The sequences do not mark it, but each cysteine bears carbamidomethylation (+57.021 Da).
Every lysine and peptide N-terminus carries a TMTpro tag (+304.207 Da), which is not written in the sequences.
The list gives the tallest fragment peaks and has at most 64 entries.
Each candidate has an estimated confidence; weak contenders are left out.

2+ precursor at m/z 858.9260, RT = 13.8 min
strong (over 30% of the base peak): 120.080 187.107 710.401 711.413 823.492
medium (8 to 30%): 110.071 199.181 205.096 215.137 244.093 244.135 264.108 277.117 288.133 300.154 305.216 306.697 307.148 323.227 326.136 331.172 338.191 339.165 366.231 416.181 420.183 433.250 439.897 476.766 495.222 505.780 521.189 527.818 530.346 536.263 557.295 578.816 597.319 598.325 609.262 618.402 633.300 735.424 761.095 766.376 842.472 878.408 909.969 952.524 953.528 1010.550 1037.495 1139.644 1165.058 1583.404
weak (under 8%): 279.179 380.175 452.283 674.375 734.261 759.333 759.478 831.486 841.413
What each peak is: y2+ at 187.107; b2+ at 597.319; b3+ at 710.401; b4+ at 823.492; b5+ at 952.524; int IEG at 300.154; immonium F at 120.080; intact tag at 305.216; b5+ isotope at 953.528
Possible peptides:
  EYIIEGFENMPA (0.60)
Precursor neutral mass: 1715.837 Da

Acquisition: Taxon: Homo sapiens. Digestion: trypsin. The instrument in this experiment was Orbitrap Astral; ions were fragmented by HCD.